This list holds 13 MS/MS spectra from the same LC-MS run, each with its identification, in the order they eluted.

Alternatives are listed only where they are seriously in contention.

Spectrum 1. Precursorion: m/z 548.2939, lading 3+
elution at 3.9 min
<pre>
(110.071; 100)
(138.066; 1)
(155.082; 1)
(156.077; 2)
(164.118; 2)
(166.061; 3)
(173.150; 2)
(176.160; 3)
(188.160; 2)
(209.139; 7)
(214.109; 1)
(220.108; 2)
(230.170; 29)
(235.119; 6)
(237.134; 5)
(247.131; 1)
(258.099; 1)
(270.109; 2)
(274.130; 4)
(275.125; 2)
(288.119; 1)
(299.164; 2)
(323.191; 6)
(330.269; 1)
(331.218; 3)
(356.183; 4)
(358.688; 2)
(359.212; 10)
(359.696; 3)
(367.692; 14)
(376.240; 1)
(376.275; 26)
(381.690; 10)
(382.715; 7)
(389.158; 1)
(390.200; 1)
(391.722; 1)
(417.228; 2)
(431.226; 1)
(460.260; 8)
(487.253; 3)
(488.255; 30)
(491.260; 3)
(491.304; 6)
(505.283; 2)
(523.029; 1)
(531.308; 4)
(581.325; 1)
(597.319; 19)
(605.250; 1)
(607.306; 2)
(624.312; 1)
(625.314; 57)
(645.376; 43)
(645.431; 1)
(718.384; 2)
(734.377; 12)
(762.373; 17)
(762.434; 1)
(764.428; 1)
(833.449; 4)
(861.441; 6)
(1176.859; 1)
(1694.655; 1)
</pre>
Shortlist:
1) (tmt)-EEHHVHPGDK(tmt)	0.99
What each peak is: imm H at 110.071 | PG internal at 155.082 | HV-CO internal at 209.139 | intact tag at 230.170 | HP internal at 235.119 | HV internal at 237.134 | HH-CO internal at 247.131 | PGD internal at 270.109 | HH internal at 275.125 | y4++ at 323.191 | a1 at 331.218 | b1 at 359.212 | y1 at 376.275 | b4++ at 381.690 | y5-H2O++ at 382.715 | y5++ at 391.722 | b5++ at 431.226 | a2 at 460.260 | b2 at 488.255 | y2 at 491.304 | a3 at 597.319 | b3-H2O at 607.306 | b3 at 625.314 | y4 at 645.376 | a4 at 734.377 | b4 at 762.373 | y5-H2O at 764.428 | a5 at 833.449 | b5 at 861.441

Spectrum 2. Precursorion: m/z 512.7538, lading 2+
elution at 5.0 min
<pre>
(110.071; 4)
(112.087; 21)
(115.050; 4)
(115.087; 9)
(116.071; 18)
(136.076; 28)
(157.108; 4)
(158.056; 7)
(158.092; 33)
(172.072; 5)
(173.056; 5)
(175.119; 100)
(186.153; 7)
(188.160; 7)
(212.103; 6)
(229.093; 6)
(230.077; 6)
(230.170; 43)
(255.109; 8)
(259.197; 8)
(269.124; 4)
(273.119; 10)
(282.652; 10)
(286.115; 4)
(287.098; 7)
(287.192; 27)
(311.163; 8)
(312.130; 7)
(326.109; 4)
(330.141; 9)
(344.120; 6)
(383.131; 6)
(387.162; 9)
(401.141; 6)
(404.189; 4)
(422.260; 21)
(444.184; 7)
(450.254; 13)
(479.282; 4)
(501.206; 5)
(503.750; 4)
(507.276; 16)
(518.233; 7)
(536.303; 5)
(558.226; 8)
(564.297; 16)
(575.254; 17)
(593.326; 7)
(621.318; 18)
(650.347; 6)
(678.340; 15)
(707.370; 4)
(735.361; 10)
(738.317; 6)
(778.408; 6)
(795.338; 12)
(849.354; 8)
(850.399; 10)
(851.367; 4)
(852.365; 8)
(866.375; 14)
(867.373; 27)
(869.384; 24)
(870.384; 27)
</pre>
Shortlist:
1) (tmt)-GYGGGGGDR	0.99
What each peak is: imm R-NH3 at 112.087 | GG internal at 115.050 | imm Y at 136.076 | y1-H2O at 157.108 | y1-NH3 at 158.092 | GGG internal at 172.072 | GD internal at 173.056 | y1 at 175.119 | GGGG internal at 229.093 | GGD internal at 230.077 | intact tag at 230.170 | a1 at 259.197 | y2-NH3 at 273.119 | GGGD internal at 287.098 | b1 at 287.192 | y3-NH3 at 330.141 | y4-NH3 at 387.162 | y4 at 404.189 | a2 at 422.260 | y5-NH3 at 444.184 | b2 at 450.254 | a3 at 479.282 | y6-NH3 at 501.206 | prec-H2O++ at 503.750 | b3 at 507.276 | y6 at 518.233 | a4 at 536.303 | y7-NH3 at 558.226 | b4 at 564.297 | y7 at 575.254 | a5 at 593.326 | b5 at 621.318 | a6 at 650.347 | b6 at 678.340 | a7 at 707.370 | b7 at 735.361 | y8 at 738.317

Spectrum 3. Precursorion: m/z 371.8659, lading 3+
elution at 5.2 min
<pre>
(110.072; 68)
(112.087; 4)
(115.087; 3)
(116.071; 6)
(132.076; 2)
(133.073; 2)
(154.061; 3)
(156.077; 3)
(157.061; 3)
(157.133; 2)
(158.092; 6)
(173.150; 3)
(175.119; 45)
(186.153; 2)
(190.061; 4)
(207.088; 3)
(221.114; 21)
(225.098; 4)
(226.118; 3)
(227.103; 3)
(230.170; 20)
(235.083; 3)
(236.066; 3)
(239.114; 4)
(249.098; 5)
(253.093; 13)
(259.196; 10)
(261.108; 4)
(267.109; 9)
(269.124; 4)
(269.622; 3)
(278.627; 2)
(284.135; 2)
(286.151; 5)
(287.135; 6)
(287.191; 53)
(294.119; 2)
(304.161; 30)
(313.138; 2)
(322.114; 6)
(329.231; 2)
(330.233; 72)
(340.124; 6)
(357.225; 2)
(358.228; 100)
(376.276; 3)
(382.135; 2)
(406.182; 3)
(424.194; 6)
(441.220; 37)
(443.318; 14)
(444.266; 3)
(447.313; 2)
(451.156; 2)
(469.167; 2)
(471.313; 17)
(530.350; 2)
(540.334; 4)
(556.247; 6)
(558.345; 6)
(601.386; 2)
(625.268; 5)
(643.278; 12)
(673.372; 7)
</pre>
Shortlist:
1) (tmt)-GALSDHER	0.99
What each peak is: imm H at 110.072 | imm R-NH3 at 112.087 | y1-NH3 at 158.092 | y1 at 175.119 | y3++ at 221.114 | DH-CO internal at 225.098 | intact tag at 230.170 | HE-CO internal at 239.114 | HE-H2O internal at 249.098 | DH internal at 253.093 | a1 at 259.196 | HE internal at 267.109 | y4-H2O++ at 269.622 | y4++ at 278.627 | y2-H2O at 286.151 | y2-NH3 at 287.135 | b1 at 287.191 | y2 at 304.161 | y5-H2O++ at 313.138 | SDH-H2O internal at 322.114 | a2 at 330.233 | SDH internal at 340.124 | b2 at 358.228 | DHE internal at 382.135 | y3-NH3 at 424.194 | y3 at 441.220 | a3 at 443.318 | SDHE internal at 469.167 | b3 at 471.313 | a4 at 530.350 | b4-H2O at 540.334 | y4 at 556.247 | b4 at 558.345 | y5-H2O at 625.268 | y5 at 643.278 | b5 at 673.372

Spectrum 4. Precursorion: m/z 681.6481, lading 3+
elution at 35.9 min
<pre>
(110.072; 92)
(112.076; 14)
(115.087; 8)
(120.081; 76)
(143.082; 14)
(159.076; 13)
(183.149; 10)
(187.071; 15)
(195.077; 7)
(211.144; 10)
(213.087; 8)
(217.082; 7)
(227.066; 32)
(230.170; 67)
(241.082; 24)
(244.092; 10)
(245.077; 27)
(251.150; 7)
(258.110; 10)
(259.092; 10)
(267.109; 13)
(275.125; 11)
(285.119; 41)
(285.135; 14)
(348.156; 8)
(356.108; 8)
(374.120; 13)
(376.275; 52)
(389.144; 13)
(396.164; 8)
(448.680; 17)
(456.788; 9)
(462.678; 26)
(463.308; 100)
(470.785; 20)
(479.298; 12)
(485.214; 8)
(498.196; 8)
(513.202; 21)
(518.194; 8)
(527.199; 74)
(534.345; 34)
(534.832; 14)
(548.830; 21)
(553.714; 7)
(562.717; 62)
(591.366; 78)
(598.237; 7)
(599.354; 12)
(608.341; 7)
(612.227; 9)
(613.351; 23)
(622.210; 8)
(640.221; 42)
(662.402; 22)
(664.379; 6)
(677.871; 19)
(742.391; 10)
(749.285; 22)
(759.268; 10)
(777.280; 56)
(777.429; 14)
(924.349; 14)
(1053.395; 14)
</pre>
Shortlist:
1) (ac)-SDEEHHFEAAADAGASK(tmt)	0.99
What each peak is: imm H at 110.072 | AA-CO internal at 115.087 | imm F at 120.081 | AA internal at 143.082 | AS internal at 159.076 | AD internal at 187.071 | a2 at 217.082 | b2-H2O at 227.066 | intact tag at 230.170 | EE-H2O internal at 241.082 | DAG internal at 244.092 | b2 at 245.077 | AAD internal at 258.110 | EE internal at 259.092 | EH internal at 267.109 | HH internal at 275.125 | HF internal at 285.135 | FEA internal at 348.156 | b3-H2O at 356.108 | b3 at 374.120 | y1 at 376.275 | b6++ at 389.144 | b7++ at 462.678 | y2 at 463.308 | HFEA internal at 485.214 | b8-H2O++ at 518.194 | b8++ at 527.199 | y3 at 534.345 | b9-H2O++ at 553.714 | b9++ at 562.717 | y4 at 591.366 | b10++ at 598.237 | a5 at 612.227 | b5-H2O at 622.210 | b5 at 640.221 | y5 at 662.402 | a6 at 749.285 | b6-H2O at 759.268 | b6 at 777.280 | y6 at 777.429 | b7 at 924.349 | b8 at 1053.395

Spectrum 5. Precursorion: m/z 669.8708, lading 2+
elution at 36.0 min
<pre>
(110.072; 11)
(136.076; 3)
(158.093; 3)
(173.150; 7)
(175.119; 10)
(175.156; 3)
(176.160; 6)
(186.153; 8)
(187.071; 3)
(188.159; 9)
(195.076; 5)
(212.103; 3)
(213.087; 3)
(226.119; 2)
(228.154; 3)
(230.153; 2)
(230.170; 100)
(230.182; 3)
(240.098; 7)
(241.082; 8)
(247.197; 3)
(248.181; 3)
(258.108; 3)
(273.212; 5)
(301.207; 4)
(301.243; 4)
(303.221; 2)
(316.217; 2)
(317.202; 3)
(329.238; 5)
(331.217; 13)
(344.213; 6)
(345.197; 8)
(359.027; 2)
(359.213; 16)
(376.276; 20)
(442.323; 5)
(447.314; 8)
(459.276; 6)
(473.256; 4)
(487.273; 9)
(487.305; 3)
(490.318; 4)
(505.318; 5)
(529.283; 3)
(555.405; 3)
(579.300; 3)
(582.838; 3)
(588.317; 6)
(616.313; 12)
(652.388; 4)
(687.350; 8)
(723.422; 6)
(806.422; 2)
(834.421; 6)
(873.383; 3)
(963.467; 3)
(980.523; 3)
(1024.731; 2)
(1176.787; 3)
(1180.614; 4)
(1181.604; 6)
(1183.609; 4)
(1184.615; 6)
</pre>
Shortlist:
1) (tmt)-EQEAFEK(tmt)	0.99
What each peak is: intact tag at 230.170 | a1 at 331.217 | b1 at 359.213 | y1 at 376.276 | a2 at 459.276 | b2 at 487.273 | y2-H2O at 487.305 | y2 at 505.318 | a3 at 588.317 | b3 at 616.313 | y3 at 652.388 | b4 at 687.350 | y4 at 723.422 | a5 at 806.422 | b5 at 834.421 | b6 at 963.467 | y6 at 980.523

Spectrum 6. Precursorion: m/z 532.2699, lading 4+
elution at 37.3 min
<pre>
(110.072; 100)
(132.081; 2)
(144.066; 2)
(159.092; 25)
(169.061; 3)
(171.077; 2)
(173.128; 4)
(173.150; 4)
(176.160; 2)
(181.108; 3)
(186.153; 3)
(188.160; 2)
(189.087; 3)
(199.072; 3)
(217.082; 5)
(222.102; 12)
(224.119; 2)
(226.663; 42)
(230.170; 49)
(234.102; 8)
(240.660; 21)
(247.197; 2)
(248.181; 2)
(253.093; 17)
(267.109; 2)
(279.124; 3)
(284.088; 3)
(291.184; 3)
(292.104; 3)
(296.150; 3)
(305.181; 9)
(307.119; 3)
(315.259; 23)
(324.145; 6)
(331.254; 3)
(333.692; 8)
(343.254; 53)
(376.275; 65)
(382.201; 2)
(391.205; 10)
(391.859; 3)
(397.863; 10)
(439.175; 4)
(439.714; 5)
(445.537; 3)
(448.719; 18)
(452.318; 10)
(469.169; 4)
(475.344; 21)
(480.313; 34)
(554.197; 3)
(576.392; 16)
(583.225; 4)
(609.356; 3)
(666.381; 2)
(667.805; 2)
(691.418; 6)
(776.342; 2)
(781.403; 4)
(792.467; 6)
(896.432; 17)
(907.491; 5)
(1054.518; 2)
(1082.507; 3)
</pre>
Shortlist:
1) (tmt)-LHEGDDWHDTDTVK(tmt)	0.99
What each peak is: imm H at 110.072 | imm W at 159.092 | DT-CO internal at 189.087 | DT-H2O internal at 199.072 | DT internal at 217.082 | intact tag at 230.170 | b2++ at 240.660 | HD internal at 253.093 | HE internal at 267.109 | WH-CO internal at 296.150 | b3++ at 305.181 | a1 at 315.259 | WH internal at 324.145 | b4++ at 333.692 | b1 at 343.254 | y1 at 376.275 | b5-H2O++ at 382.201 | b5++ at 391.205 | DWH internal at 439.175 | b6-H2O++ at 439.714 | b9+++ at 445.537 | b6++ at 448.719 | a2 at 452.318 | HDTD internal at 469.169 | y2 at 475.344 | b2 at 480.313 | DDWH internal at 554.197 | y3 at 576.392 | b3 at 609.356 | b4 at 666.381 | b9++ at 667.805 | y4 at 691.418 | b5 at 781.403 | y5 at 792.467 | b6 at 896.432 | y6 at 907.491 | a7 at 1054.518 | b7 at 1082.507

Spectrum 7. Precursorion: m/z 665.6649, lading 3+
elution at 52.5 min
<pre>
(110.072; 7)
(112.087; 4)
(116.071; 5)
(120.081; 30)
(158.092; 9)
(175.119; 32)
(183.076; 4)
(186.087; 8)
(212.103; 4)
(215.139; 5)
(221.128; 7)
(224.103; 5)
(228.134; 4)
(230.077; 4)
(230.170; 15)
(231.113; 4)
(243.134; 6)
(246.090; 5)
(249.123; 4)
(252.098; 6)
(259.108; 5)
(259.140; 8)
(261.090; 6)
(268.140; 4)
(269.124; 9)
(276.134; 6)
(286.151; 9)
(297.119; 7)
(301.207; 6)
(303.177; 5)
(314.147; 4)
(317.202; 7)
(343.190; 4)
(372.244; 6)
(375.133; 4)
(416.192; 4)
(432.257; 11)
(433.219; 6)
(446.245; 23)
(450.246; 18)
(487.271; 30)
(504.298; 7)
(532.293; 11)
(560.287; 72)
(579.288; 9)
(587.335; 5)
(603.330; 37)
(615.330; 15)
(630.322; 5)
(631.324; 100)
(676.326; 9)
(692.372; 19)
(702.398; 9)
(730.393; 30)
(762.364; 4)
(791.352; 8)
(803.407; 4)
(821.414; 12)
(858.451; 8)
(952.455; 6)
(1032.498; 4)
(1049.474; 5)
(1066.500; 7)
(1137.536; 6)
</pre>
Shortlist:
1) (tmt)-SENAVQANMELEFQR	0.99
What each peak is: imm R-NH3 at 112.087 | imm F at 120.081 | y1-NH3 at 158.092 | y1 at 175.119 | NA internal at 186.087 | EL-CO internal at 215.139 | VQ internal at 228.134 | intact tag at 230.170 | EL internal at 243.134 | NM internal at 246.090 | ME internal at 261.090 | FQ internal at 276.134 | y2-NH3 at 286.151 | y2 at 303.177 | QAN internal at 314.147 | b1 at 317.202 | NME internal at 375.133 | y3-NH3 at 433.219 | b2 at 446.245 | y3 at 450.246 | a3 at 532.293 | b3 at 560.287 | y4 at 579.288 | a4 at 603.330 | b4 at 631.324 | y5 at 692.372 | a5 at 702.398 | b5 at 730.393 | y6-H2O at 803.407 | y6 at 821.414 | b6 at 858.451 | y7 at 952.455 | y8-NH3 at 1049.474 | y8 at 1066.500 | y9 at 1137.536

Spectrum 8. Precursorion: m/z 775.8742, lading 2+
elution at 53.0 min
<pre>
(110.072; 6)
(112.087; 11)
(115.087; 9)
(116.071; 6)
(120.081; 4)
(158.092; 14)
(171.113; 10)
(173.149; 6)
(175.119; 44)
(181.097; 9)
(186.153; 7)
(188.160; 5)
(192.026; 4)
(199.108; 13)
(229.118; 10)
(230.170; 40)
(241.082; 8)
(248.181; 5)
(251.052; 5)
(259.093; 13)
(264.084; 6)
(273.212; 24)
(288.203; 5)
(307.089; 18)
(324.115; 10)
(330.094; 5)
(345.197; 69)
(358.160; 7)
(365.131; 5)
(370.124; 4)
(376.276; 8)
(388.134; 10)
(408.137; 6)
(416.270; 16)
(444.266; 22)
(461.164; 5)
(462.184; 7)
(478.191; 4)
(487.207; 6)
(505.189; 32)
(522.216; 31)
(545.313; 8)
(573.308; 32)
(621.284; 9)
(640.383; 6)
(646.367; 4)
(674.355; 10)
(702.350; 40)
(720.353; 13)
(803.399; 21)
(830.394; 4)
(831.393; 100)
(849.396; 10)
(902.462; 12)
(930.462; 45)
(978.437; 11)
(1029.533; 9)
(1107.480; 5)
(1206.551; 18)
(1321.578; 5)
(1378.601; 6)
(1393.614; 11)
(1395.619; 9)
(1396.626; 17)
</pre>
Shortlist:
1) [+229.1629]-DVEEEVVPTC[+45.9877]R	0.90
What each peak is: imm R-NH3 at 112.087 | y1-NH3 at 158.092 | PT-CO internal at 171.113 | y1 at 175.119 | PT-H2O internal at 181.097 | PT internal at 199.108 | VE internal at 229.118 | intact tag at 230.170 | EE-H2O internal at 241.082 | TC[+45.9877] internal at 251.052 | EE internal at 259.093 | y2-NH3 at 307.089 | y2 at 324.115 | b1 at 345.197 | VEE internal at 358.160 | EEE-H2O internal at 370.124 | EEE internal at 388.134 | y3-NH3 at 408.137 | a2 at 416.270 | b2 at 444.266 | y4-NH3 at 505.189 | y4 at 522.216 | a3 at 545.313 | b3 at 573.308 | y5 at 621.284 | a4 at 674.355 | b4 at 702.350 | y6 at 720.353 | a5 at 803.399 | b5 at 831.393 | y7 at 849.396 | a6 at 902.462 | b6 at 930.462 | y8 at 978.437 | b7 at 1029.533 | y9 at 1107.480 | y10 at 1206.551

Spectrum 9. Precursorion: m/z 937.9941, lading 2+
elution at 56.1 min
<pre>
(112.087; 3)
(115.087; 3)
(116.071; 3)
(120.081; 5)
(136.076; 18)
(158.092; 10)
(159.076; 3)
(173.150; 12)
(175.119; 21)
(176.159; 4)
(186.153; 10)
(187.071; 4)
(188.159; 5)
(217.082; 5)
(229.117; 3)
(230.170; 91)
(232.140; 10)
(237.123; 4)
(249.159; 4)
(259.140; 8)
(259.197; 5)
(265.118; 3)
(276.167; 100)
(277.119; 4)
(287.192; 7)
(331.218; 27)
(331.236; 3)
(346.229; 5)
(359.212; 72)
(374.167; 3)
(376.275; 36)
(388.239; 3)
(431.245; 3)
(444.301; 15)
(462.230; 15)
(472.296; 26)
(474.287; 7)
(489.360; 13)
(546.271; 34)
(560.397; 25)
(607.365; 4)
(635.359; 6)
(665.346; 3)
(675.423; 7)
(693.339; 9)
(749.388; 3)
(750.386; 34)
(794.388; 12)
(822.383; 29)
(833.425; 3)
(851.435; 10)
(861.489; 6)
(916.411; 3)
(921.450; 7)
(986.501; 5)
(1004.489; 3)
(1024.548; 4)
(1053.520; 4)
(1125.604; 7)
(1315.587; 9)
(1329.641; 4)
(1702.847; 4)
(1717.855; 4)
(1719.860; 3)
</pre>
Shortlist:
1) (tmt)-EIYDTYGEDALK(tmt)	0.99
What each peak is: imm Y at 136.076 | GE-CO internal at 159.076 | GE internal at 187.071 | DT internal at 217.082 | intact tag at 230.170 | TY-CO internal at 237.123 | TY internal at 265.118 | a1 at 331.218 | b1 at 359.212 | y1 at 376.275 | y6++ at 431.245 | a2 at 444.301 | b2 at 472.296 | y2 at 489.360 | y3 at 560.397 | a3 at 607.365 | b3 at 635.359 | y4 at 675.423 | y10-H2O++ at 693.339 | b4 at 750.386 | b5-H2O at 833.425 | b5 at 851.435 | y6 at 861.489 | y7 at 1024.548 | y8 at 1125.604 | b9 at 1315.587

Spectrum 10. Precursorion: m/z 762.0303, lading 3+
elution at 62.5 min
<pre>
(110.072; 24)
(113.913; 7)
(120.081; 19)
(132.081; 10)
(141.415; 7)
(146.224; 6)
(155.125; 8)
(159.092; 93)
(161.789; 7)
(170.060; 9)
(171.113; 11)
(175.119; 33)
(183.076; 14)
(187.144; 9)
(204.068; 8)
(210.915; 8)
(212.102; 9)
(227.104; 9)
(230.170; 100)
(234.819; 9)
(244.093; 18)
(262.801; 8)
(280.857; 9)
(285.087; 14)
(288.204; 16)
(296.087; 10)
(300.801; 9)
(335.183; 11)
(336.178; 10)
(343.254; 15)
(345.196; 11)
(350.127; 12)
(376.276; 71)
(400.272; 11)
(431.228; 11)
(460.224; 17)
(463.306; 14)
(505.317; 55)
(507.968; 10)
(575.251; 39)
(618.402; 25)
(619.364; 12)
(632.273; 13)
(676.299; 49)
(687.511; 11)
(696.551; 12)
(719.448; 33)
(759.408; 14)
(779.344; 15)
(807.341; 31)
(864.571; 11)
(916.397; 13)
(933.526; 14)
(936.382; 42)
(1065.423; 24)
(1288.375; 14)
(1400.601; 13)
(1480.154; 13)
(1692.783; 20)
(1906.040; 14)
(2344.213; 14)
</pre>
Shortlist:
1) (tmt)-DDDTMEEWDQATLEK(tmt)	0.99
What each peak is: imm W at 159.092 | intact tag at 230.170 | DQ internal at 244.093 | b1 at 345.196 | y1 at 376.276 | b2 at 460.224 | y2 at 505.317 | b3 at 575.251 | y3 at 618.402 | b4 at 676.299 | y4 at 719.448 | a5 at 779.344 | b5 at 807.341 | b6 at 936.382 | b7 at 1065.423

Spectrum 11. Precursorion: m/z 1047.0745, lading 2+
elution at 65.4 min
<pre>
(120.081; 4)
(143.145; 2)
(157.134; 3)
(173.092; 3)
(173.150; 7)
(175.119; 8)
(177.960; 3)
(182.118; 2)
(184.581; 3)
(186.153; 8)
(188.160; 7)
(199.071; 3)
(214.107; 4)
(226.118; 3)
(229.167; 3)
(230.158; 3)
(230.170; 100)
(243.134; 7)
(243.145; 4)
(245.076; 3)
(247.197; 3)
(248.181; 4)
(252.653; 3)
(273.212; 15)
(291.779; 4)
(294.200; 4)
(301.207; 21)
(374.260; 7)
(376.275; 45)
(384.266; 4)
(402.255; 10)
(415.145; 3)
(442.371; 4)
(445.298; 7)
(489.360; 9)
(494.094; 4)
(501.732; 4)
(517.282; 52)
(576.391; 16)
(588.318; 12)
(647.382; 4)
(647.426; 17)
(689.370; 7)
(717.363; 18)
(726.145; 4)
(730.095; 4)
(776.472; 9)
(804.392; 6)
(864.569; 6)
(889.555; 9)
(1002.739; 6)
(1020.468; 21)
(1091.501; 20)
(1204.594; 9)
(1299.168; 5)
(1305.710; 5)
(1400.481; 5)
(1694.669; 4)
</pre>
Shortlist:
1) (tmt)-ATDAESTDAILEASLK(tmt)	0.99
What each peak is: intact tag at 230.170 | LE internal at 243.134 | a1 at 273.212 | b1 at 301.207 | a2 at 374.260 | y1 at 376.275 | b2 at 402.255 | y2 at 489.360 | b3 at 517.282 | y3 at 576.391 | b4 at 588.318 | y4 at 647.426 | a5 at 689.370 | b5 at 717.363 | y5 at 776.472 | b6 at 804.392 | y6 at 889.555 | b8 at 1020.468 | b9 at 1091.501 | b10 at 1204.594

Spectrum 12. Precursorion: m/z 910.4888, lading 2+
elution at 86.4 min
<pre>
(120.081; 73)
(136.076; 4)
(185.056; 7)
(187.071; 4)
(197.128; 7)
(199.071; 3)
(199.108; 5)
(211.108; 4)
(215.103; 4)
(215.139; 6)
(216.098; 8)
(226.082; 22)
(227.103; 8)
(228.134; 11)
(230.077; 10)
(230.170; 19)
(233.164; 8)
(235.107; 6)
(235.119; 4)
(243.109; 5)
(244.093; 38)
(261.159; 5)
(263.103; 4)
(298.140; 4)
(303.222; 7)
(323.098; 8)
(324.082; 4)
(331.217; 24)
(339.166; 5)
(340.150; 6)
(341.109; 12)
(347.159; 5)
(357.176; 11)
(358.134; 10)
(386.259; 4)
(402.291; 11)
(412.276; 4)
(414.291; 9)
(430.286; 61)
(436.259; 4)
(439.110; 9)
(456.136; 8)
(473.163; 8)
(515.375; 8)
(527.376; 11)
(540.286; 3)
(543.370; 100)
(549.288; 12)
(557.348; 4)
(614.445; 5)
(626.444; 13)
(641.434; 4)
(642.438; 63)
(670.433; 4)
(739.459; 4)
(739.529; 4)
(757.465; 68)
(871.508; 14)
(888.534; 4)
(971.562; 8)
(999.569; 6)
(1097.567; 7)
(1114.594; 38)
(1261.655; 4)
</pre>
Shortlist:
1) (tmt)-TVLVDNQDFLNELA	0.99
What each peak is: imm F at 120.081 | VD internal at 215.103 | QD-CO internal at 216.098 | LN internal at 228.134 | DN internal at 230.077 | intact tag at 230.170 | FL-CO internal at 233.164 | DF-CO internal at 235.107 | NQ internal at 243.109 | QD internal at 244.093 | FL internal at 261.159 | DF internal at 263.103 | a1 at 303.222 | b1 at 331.217 | LNE-H2O internal at 339.166 | LNE internal at 357.176 | DNQ internal at 358.134 | a2 at 402.291 | b2-H2O at 412.276 | b2 at 430.286 | DNQD internal at 473.163 | a3 at 515.375 | b3 at 543.370 | a4 at 614.445 | b4 at 642.438 | b5-H2O at 739.459 | b5 at 757.465 | b6 at 871.508 | b7 at 999.569 | b8-NH3 at 1097.567 | b8 at 1114.594 | b9 at 1261.655

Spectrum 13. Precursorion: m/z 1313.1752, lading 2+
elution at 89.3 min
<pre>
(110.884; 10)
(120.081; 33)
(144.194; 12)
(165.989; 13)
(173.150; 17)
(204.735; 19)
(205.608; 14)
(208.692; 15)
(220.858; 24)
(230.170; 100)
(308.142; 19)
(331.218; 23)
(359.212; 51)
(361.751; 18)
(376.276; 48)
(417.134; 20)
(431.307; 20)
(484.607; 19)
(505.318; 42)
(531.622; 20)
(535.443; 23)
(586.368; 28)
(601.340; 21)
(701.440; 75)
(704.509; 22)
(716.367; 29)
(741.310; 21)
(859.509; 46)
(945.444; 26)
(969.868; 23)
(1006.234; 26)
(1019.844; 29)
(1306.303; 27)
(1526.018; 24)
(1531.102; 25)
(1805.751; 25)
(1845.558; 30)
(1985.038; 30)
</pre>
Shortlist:
1) (tmt)-ELEDNDDFFDALISAPVEK(tmt)	0.90
What each peak is: imm F at 120.081 | intact tag at 230.170 | a1 at 331.218 | b1 at 359.212 | y1 at 376.276 | y2 at 505.318 | b3 at 601.340 | y4 at 701.440 | b4 at 716.367 | y6 at 859.509 | b6 at 945.444

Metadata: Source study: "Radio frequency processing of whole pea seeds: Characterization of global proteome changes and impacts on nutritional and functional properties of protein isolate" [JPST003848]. The sample was prepared from Lathyrus oleraceus subsp. oleraceus. Recorded for this sample: material: seed protein isolate. Protease for the digest: trypsin. Instrument = Q Exactive; fragmentation = HCD.